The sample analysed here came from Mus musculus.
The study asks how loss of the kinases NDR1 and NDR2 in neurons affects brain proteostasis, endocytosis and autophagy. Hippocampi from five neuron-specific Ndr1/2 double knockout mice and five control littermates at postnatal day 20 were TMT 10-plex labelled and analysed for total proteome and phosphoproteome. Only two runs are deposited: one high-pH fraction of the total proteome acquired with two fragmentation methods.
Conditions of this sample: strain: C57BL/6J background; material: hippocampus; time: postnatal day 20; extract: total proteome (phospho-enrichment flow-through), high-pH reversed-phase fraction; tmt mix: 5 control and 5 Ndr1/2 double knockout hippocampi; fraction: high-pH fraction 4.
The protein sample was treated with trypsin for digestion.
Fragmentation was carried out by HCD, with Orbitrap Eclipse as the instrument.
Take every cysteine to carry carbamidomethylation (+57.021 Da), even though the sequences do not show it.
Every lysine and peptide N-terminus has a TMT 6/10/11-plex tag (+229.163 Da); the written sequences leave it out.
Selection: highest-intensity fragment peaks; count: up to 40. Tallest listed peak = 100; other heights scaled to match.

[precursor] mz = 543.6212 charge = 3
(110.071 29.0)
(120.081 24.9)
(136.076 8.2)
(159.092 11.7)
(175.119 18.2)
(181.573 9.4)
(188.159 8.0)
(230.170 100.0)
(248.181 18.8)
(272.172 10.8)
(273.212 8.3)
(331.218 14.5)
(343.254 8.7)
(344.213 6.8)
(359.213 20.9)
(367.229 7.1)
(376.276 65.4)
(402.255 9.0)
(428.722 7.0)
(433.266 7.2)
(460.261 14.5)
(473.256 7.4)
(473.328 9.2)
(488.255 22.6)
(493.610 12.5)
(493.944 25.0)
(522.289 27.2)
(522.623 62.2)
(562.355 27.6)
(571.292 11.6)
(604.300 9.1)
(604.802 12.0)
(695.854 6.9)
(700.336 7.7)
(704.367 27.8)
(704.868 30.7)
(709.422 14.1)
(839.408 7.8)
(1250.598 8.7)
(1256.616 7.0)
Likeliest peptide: EEM(ox)ERFWK
Estimated confidence: near certain
Alternative assignments: -
Mods: oxidation on M3; Intensity explained: 50%; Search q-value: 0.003; From protein: Succinate dehydrogenase cytochrome b560 subunit, mitochondrial (Sdhc, Q9CZB0); Neutral mass: 1627.842 Da; Stretches of unproven order: M3-E4
Fragment assignments:
immonium F: 120.081
immonium W: 159.092
tag ion: 230.170
a1: 331.218
b1: 359.213
y1: 376.276
y4^2+: 433.266
a2: 460.261
b2: 488.255
p-CH4SO^3+: 522.289
y2: 562.355
b3-CH4SO: 571.292
b4-CH4SO: 700.336
y3: 709.422